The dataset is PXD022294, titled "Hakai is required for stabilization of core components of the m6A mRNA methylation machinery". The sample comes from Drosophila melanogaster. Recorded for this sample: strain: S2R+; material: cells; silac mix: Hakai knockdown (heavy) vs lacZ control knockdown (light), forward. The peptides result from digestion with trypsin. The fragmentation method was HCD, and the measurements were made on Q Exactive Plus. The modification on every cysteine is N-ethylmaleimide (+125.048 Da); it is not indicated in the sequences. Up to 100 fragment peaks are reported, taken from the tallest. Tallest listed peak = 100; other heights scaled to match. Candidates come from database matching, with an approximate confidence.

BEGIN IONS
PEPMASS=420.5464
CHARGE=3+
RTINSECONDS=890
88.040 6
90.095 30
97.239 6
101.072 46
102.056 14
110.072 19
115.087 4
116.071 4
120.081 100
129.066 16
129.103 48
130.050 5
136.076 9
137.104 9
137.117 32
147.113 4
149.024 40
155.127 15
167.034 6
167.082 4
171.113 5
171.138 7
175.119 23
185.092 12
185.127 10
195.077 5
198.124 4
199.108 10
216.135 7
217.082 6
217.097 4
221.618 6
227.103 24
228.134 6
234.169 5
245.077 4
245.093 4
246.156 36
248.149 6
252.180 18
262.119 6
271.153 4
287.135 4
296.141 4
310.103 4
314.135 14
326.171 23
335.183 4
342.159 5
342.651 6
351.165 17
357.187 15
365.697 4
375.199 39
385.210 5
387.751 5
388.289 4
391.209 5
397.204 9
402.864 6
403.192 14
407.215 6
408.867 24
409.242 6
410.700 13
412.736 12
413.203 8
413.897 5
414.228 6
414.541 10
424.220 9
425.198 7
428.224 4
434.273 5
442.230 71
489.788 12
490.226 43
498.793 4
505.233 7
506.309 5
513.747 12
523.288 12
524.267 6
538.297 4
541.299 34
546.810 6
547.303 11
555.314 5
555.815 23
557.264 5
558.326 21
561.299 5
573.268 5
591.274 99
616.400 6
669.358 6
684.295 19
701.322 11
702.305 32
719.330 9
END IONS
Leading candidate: KSPEVQTDEAR [99%]
Modified residues: none
Bonds covered: 8 of 10
Measured neutral mass: 1258.617 Da
Stretches of unproven order: K1-S2, P3-E4
Marked peaks: y(5) = 591.274, b(4) = 442.230, imm Q = 101.072, y(4) = 490.226, y(3) = 375.199, y(2) = 246.156, b(5) = 541.299, y(6)-NH3 = 702.305, int(PE) = 227.103, y(1) = 175.119, int(PEV) = 326.171, y(6)-H2O²⁺ = 351.165, y(3)-H2O = 357.187, imm E = 102.056, int(SPE) = 314.135, y(9)-H2O²⁺ = 513.747, b(5)-H2O = 523.288, int(SP) = 185.092, y(6)-H2O = 701.322, p-H2O³⁺ = 414.541, b(2)-NH3 = 199.108, b(4)-H2O = 424.220, y(6) = 719.330, int(SPEV) = 413.203, b(2) = 216.135, b(5)-NH3 = 524.267, int(VQ) = 228.134, imm D = 88.040, int(TD) = 217.082, b(4)²⁺ = 221.618, b(6) = 669.358, y(10)-H2O²⁺ = 557.264, y(5)-H2O = 573.268, b(5)²⁺ = 271.153, y(5)²⁺ = 296.141, int(SP-H2O) = 167.082, b(2)-H2O = 198.124, y(5)-H2O²⁺ = 287.135, int(DE) = 245.077, b(6)²⁺ = 335.183